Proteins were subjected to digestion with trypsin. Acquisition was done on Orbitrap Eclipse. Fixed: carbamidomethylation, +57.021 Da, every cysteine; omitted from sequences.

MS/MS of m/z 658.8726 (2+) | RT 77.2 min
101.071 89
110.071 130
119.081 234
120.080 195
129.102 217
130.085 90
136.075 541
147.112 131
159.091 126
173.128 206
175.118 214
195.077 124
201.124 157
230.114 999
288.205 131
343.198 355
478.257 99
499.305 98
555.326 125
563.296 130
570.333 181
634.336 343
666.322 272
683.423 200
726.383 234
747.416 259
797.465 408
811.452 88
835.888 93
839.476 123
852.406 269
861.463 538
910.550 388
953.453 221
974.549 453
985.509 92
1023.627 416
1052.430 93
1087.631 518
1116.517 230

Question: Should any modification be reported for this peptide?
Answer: Yes; oxidation on M8.

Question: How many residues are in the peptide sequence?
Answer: Peptide length = 11 residues.

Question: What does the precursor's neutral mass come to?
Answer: 1315.731 Da; that is (m/z − 1.00728) times 2.

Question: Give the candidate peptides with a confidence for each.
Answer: TQLLNLAM[+15.9949]QLR [almost certain, 99%]

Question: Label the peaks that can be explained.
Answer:
ion	m/z
imm Q	101.071
y1	175.118
b2	230.114
y2	288.205
b3	343.198
y4	563.296
b5	570.333
y5	634.336
y6-CH4SO	683.423
y6	747.416
y7-CH4SO	797.465
y7	861.463
y8-CH4SO	910.550
y8	974.549
y9-CH4SO	1023.627
y9	1087.631
Likely also present: SLYTWGESFAR [z=2] - b2 201.124, y6 666.322, y7 852.406, y8 953.453, y9 1116.517